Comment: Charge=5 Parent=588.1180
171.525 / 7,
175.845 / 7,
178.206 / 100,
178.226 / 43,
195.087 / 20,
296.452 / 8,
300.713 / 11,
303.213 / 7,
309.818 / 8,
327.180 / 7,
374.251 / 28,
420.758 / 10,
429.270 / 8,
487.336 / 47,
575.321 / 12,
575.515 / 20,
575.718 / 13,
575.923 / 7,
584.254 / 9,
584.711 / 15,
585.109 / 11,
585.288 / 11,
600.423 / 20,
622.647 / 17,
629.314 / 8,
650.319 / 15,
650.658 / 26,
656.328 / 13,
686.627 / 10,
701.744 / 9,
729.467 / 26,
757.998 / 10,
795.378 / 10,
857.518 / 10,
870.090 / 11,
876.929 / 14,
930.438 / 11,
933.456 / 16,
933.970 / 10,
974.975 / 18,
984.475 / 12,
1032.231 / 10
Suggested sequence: GHM(+15.99)LENHVERLWAYLTIQELLAKR
Estimated probability: 0.99
Alternatives: none in contention
Modifications: oxidation on M3
Formula: C132H210N38O36S
Calculated mass: 2935.5491 Da
Cleavages seen: 12 of 23
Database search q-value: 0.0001
Observed mass: 2935.554 Da
Residues the ladder does not order: G1-H2, M3-E5, N6-A13, K23-R24
Identified fragments: {"b2": 195.087, "y5++": 300.713, "y2": 303.213, "y3": 374.251, "y7-NH3++": 420.758, "y7++": 429.270, "y4": 487.336, "prec-CH4SO^5": 575.321, "b5": 584.254, "prec-NH3^5": 584.711, "y5": 600.423, "b15+++": 622.647, "b16+++": 656.328, "y6": 729.467, "b13++": 795.378, "y7": 857.518, "b14++": 876.929, "b15++": 933.456, "b16-H2O++": 974.975}

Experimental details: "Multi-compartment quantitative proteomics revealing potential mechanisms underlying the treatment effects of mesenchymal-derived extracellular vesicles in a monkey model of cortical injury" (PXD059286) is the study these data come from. The sample originates from Macaca mulatta. High Select depletion of abundant plasma proteins, detergent-cocktail extraction, precipitation and on-pellet trypsin digestion (SEPOD); nano-LC on 65 cm CSH C18 column, 180 min gradient, Orbitrap Fusion Lumos DDA, 240k MS1, HCD MS2 in Orbitrap. Experimental condition: material: depleted plasma; health: cortical injury of primary motor cortex; time: 14 days after injury (before second infusion). Proteins were digested with trypsin. Fragmentation: HCD; instrument: Orbitrap Fusion Lumos.